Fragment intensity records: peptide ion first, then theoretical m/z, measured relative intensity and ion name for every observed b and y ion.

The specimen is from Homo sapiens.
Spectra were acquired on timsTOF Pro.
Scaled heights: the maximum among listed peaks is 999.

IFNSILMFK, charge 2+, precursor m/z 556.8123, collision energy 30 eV
261.160	169	b2
294.181	306	y2
375.203	183	b3
425.222	710	y3
462.235	152	b4
538.306	495	y4
575.319	235	b5
651.390	385	y5
688.403	198	b6
738.422	356	y6
852.465	999	y7
999.533	279	y8

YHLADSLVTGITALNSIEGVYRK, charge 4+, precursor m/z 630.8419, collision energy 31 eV
301.130	357	b2
303.214	671	y2
344.158	955	b6^2+
414.214	379	b3
466.277	146	y3
485.251	510	b4
533.288	496	y9^2+
589.830	671	y10^2+
600.278	335	b5
622.367	539	y5
625.349	569	y11^2+
675.872	722	y12^2+
687.310	817	b6
732.414	627	y13^2+
751.410	831	y6
760.925	999	y14^2+
785.417	255	b15^2+
800.394	328	b7
811.449	744	y15^2+
860.983	387	y16^2+
899.462	532	b8
951.526	627	y8
1057.531	277	b10
1065.569	292	y9
1249.690	372	y11

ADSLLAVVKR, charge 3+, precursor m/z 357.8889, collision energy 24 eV
402.282	624	y3
501.351	758	y4
572.388	999	y5
685.472	553	y6
798.556	696	y7

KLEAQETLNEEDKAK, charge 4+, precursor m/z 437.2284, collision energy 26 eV
346.245	439	y3
371.229	482	b3
417.204	673	y7^2+
442.266	829	b4
461.272	340	y4
473.746	758	y8^2+
524.269	581	y9^2+
570.325	361	b5
590.314	390	y5
719.357	999	y6
833.400	794	y7

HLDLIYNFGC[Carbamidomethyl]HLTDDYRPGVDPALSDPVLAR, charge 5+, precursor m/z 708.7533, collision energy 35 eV
246.156	230	y2
251.150	224	b2
278.184	237	y5^2+
359.240	261	y3
366.177	156	b3
458.309	146	y4
479.261	430	b4
537.274	146	b9^2+
555.361	999	y5
592.345	164	b5
670.388	360	y6
685.819	224	b11^2+
742.361	402	b12^2+
755.409	117	b6
757.420	263	y7
792.885	164	b13^2+
870.504	136	y8
941.541	52	y9
1016.520	240	b8
1038.594	70	y10
1067.494	211	b17^2+
1233.572	130	b10
1336.150	269	y24^2+
1370.631	263	b11

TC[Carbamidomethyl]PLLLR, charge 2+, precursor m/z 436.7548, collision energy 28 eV
262.086	100	b2
288.203	104	y2
401.287	205	y3
514.371	201	y4
611.424	999	y5
771.455	47	y6